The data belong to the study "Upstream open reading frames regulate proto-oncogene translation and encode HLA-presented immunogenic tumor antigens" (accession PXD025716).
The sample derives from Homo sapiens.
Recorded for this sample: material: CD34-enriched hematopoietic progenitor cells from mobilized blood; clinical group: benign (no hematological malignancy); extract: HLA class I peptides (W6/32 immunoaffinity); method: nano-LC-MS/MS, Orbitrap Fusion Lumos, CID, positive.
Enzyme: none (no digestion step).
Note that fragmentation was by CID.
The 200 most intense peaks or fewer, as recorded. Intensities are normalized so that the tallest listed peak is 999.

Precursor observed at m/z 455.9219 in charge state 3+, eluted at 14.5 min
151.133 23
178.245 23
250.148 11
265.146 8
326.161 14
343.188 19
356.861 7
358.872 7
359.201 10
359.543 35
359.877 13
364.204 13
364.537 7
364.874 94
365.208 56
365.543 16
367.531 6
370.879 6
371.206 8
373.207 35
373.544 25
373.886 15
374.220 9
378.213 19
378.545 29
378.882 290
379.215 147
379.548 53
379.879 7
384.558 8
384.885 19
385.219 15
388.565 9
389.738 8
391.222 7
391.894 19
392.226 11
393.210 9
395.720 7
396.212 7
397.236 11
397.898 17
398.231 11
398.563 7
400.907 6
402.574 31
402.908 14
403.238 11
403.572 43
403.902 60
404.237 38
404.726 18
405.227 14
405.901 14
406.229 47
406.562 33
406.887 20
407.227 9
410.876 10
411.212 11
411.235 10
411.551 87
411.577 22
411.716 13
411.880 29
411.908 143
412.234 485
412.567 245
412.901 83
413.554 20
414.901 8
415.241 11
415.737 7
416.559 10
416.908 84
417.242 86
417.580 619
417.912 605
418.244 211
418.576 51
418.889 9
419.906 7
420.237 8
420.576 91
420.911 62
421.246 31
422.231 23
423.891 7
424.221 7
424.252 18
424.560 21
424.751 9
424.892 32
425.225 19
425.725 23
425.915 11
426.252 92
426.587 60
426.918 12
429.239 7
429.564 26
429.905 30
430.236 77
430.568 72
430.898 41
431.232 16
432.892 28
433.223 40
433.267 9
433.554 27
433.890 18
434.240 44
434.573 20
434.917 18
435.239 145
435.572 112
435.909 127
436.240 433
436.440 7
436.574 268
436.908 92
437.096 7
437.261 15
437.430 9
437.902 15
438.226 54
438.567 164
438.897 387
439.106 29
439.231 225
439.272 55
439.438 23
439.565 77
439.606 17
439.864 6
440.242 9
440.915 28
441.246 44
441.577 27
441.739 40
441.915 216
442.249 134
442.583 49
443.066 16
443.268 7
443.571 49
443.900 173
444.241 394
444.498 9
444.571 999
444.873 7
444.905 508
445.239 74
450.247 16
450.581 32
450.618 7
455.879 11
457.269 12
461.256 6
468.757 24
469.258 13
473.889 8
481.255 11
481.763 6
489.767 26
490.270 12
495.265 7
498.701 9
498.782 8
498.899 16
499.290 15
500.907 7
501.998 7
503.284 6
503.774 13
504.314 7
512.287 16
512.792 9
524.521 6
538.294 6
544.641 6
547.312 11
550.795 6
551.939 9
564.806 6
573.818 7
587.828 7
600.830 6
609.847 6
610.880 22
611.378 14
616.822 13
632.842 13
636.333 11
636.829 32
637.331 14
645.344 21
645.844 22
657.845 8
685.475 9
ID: WRRWHRRVN
Confidence in the match: 0.90
Also possible: none
Protein's organism: Homo sapiens | Neutral mass: 1364.744 Da | Order not shown by the fragments: W1-R2, W4-H5, R7-N9
Interpreted peaks: 434.24: y6^2, 512.29: y7^2 +R, 343.19: b2 +WR, 499.29: b3 +R, 250.15: b3^2, 411.72: b5^2 +WH, 489.77: b6^2 +R, 371.21: y3-NH3, 425.73: y6-NH3^2, 503.77: y7-NH3^2, 326.16: b2-NH3, 481.26: b6-NH3^2, 450.25: precursor-NH3^3, 490.27: b6^2 iso1, 512.79: y7^2 iso1